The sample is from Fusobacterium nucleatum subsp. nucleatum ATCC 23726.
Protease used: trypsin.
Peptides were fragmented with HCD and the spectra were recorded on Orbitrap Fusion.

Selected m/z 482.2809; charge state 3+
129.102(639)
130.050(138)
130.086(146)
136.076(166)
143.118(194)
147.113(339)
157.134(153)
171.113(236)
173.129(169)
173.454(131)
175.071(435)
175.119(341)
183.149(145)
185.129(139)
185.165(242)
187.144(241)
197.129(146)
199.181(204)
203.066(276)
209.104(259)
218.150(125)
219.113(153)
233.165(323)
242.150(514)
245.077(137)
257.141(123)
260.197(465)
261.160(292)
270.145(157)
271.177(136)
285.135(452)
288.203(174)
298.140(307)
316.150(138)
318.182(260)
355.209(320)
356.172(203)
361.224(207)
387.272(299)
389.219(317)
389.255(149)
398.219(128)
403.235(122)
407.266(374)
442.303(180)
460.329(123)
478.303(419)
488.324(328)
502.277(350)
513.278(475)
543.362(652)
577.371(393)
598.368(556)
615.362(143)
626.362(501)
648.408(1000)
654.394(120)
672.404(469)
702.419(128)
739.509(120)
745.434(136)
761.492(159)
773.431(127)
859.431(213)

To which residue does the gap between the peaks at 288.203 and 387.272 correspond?
The interval measures 99.069 and matches valine (V), residue mass 99.068.

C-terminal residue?
Arginine, written R.

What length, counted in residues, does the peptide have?
Residues: 12.

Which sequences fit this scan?
1) ERVQLFEGVVIR (prob. 0.99)

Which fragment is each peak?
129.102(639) ?
130.050(138) ?
130.086(146) ?
136.076(166) ?
143.118(194) ?
147.113(339) ?
157.134(153) ?
171.113(236) ?
173.129(169) ?
173.454(131) ?
175.071(435) ?
175.119(341) y1+
183.149(145) ?
185.129(139) ?
185.165(242) ?
187.144(241) ?
197.129(146) ?
199.181(204) ?
203.066(276) ?
209.104(259) ?
218.150(125) ?
219.113(153) ?
233.165(323) ?
242.150(514) ?
245.077(137) ?
257.141(123) b4++
260.197(465) ?
261.160(292) ?
270.145(157) ?
271.177(136) y2-NH3+
285.135(452) ?
288.203(174) y2+
298.140(307) ?
316.150(138) ?
318.182(260) ?
355.209(320) ?
356.172(203) ?
361.224(207) ?
387.272(299) y3+
389.219(317) ?
389.255(149) ?
398.219(128) ?
403.235(122) ?
407.266(374) ?
442.303(180) ?
460.329(123) ?
478.303(419) ?
488.324(328) ?
502.277(350) ?
513.278(475) b4+
543.362(652) y5+
577.371(393) ?
598.368(556) a5+
615.362(143) ?
626.362(501) b5+
648.408(1000) ?
654.394(120) y6-H2O+
672.404(469) y6+
702.419(128) ?
739.509(120) ?
745.434(136) a6+
761.492(159) ?
773.431(127) b6+
859.431(213) ?
Another precursor seems to contribute: KFLVVDEIFHAK (3+), giving 147.113: y1+ | 218.150: y2+ | 355.209: y3+ | 389.255: b3+ | 488.324: b4+ | 502.277: y4+ | 615.362: y5+ | 702.419: b6+ | 859.431: y7+